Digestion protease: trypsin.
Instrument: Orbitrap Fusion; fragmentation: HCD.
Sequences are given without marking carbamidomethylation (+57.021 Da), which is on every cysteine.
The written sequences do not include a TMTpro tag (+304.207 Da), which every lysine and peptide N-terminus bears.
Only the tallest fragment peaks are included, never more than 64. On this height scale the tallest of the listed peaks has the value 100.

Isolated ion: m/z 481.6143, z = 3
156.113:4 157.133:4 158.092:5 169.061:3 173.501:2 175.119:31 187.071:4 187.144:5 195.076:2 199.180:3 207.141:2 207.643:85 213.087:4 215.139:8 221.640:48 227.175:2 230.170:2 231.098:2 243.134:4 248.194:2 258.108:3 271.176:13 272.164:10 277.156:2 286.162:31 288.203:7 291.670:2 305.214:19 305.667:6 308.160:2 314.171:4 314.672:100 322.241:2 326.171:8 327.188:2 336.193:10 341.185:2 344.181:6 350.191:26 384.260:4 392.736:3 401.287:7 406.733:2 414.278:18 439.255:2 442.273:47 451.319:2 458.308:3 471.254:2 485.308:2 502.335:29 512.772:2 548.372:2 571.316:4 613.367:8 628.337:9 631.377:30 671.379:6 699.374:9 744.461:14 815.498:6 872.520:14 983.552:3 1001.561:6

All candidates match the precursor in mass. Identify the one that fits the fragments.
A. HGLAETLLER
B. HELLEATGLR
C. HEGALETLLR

The answer is HEGALETLLR, option C.

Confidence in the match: 99%
Matched peaks: 175.119 [y1], 288.203 [y2], 401.287 [y3], 502.335 [y4], 631.377 [y5], 744.461 [y6], 815.498 [y7], 872.520 [y8], 1001.561 [y9], 442.273 [b1], 221.640 [b1 2+], 571.316 [b2], 286.162 [b2 2+], 628.337 [b3], 314.672 [b3 2+], 699.374 [b4], 350.191 [b4 2+], 406.733 [b5 2+], 471.254 [b6 2+], 158.092 [y1-NH3], 271.176 [y2-NH3], 384.260 [y3-NH3], 485.308 [y4-NH3], 613.367 [y5-H2O], 983.552 [y9-H2O], 277.156 [b2-H2O 2+], 305.667 [b3-H2O 2+], 341.185 [b4-H2O 2+], 512.772 [b7-H2O 2+], 414.278 [a1], 671.379 [a4], 169.061 [internal EG-H2O], 187.071 [internal EG], 187.144 [internal TL-CO], 199.180 [internal LL-CO], 213.087 [internal ET-H2O], 215.139 [internal TL], 227.175 [internal LL], 231.098 [internal ET], 243.134 [internal LE], 258.108 [internal EGA], 314.171 [internal ALE], 326.171 [internal LET-H2O], 344.181 [internal LET], 305.214 [whole tag]